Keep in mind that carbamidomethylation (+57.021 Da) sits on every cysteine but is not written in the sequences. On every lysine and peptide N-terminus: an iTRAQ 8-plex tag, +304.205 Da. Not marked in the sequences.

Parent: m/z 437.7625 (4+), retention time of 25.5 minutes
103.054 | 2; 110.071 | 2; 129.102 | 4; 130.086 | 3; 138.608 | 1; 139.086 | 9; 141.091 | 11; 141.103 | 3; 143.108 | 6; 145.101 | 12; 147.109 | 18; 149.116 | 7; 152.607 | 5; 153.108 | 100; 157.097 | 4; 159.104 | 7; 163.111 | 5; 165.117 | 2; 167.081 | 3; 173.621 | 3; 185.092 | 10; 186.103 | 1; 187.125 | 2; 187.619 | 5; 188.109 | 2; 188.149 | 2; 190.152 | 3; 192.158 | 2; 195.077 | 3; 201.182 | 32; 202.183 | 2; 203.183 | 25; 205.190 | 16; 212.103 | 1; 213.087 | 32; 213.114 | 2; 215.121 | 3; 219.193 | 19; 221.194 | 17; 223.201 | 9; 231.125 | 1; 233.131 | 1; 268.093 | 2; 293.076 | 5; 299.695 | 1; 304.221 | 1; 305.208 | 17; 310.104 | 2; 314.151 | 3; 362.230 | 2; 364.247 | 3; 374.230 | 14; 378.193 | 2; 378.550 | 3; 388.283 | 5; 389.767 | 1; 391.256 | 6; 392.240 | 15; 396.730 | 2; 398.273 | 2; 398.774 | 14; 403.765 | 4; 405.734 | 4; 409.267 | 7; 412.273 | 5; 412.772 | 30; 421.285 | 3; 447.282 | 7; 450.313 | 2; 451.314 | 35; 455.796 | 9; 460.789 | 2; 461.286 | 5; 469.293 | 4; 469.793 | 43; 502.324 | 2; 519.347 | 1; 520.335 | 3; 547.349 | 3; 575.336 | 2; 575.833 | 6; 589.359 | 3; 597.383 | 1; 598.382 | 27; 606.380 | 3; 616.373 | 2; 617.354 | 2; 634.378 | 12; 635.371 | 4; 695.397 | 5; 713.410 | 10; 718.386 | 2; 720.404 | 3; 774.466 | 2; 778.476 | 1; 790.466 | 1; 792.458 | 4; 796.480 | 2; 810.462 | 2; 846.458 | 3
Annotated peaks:
- y1 +K, 451.314
- y2 +F, 598.382
- y2(2+), 299.695
- y3 +D, 713.410
- y4 +P, 810.462
- y4(2+), 405.734
- b1 +S, 392.240
- b2(2+) +K, 412.772
- b3(2+) +N, 469.793
- b5(2+) +PD, 575.833
- y3-H2O, 695.397
- y4-H2O, 792.458
- y4-H2O(2+), 396.730
- b2-H2O(2+), 403.765
- b3-H2O(2+), 460.789
- b3-NH3(2+), 461.286
- a1, 364.247
- tag ion, 305.208
Sequences that fit:
1. SKNPDFK: 0.90
PTMs: only the fixed ones; Formula: C58[13C]21H130N19[15N]3O21; Calculated mass: 1747.0396 Da; Precursor mass error: -10.7 ppm; Backbone bonds with an ion: 6 of 6; Protein match: Spliceosome associated factor 3, U4/U6 recycling protein (SART3, A0A452FI92); Protein's organism: Capra hircus; Precursor neutral mass: 1747.021 Da; Residues the ladder does not order: none

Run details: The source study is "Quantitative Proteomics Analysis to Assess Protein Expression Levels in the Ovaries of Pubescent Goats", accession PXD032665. Organism of origin: Capra hircus. Conditions of this sample: strain: Anhui white goat; material: ovary; itraq mix: prepubertal and pubertal ovaries. Proteins were cut into peptides with trypsin. Acquisition was done on Q Exactive HF.